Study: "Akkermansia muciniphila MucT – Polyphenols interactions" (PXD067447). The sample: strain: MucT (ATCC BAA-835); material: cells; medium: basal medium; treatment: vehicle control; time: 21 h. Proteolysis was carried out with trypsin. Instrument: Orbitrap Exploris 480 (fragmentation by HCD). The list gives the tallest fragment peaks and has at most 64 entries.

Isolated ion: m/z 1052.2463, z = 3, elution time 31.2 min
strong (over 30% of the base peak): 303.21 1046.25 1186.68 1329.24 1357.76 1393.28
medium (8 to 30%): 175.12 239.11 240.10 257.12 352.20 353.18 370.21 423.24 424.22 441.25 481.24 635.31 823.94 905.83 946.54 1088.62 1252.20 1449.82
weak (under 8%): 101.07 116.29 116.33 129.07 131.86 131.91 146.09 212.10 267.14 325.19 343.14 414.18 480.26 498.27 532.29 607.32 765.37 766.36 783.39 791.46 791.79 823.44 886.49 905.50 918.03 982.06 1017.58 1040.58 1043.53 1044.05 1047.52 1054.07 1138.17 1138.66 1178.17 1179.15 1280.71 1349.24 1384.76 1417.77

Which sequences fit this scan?
QQLAGPGMPVAAAAGPAPVRENSILLIGGDKR - firm, 99%

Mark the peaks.
a1: 101.07
AG internal: 129.07
y1: 175.12
GPG internal: 212.10
b2-H2O: 239.11
b2-NH3: 240.10
b2: 257.12
y2: 303.21
GPGM internal: 343.14
b3-H2O: 352.20
b3-NH3: 353.18
b3: 370.21
b4-H2O: 423.24
b4-NH3: 424.22
b4: 441.25
b5-H2O: 480.26
b5-NH3: 481.24
b5: 498.27
y5: 532.29
b7-NH3: 635.31
b8-H2O: 765.37
b8-NH3: 766.36
b8: 783.39
y17++: 918.03
y18++: 946.54
y19++: 982.06
y20++: 1017.58
precursor-H2O+++: 1046.25
y22++: 1088.62
y23++: 1138.17
y24-NH3++: 1178.17
y24++: 1186.68
y25++: 1252.20
y26++: 1280.71
y27++: 1329.24
y28-NH3++: 1349.24
y28++: 1357.76
y29-NH3++: 1384.76
y29++: 1393.28
b30-H2O++: 1417.77
y30++: 1449.82